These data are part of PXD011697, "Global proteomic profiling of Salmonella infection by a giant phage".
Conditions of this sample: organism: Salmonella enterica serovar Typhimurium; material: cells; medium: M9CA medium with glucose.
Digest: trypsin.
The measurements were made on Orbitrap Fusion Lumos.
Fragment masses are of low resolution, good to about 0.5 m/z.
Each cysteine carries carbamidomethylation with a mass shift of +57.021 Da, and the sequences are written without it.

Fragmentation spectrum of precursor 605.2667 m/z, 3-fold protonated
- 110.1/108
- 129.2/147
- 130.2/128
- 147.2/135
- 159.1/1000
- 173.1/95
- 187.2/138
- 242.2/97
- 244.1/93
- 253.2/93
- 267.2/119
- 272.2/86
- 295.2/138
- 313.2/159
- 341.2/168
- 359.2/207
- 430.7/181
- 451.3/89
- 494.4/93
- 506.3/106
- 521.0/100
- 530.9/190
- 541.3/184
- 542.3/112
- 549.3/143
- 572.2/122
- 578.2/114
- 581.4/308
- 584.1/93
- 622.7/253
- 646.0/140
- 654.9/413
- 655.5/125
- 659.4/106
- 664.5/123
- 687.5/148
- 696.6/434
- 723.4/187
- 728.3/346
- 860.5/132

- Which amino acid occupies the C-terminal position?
  Lysine, symbol K.

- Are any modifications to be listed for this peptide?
  Yes. What should be reported: oxidation on M4 and oxidation on M13.

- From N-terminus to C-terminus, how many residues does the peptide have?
  The peptide has 15 residues.

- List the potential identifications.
  DGWM(ox)FTAEHTQSM(ox)LK (high)

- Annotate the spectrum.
  110.1 imm. H
147.2 y1
159.1 imm. W
173.1 b2
242.2 y2-H2O
341.2 b3-H2O
359.2 b3
430.7 y7++
494.4 y4
506.3 b4
530.9 y9++
581.4 y10++
646.0 y11-H2O++
654.9 y11++
723.4 y6
728.3 y12++
860.5 y7

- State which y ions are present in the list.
  y1, y4, y6, y7, y9, y10, y11 and y12.

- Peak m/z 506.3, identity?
  Peak m/z 506.3 -> b4: the first 4 residues (DGWM), charge 1+.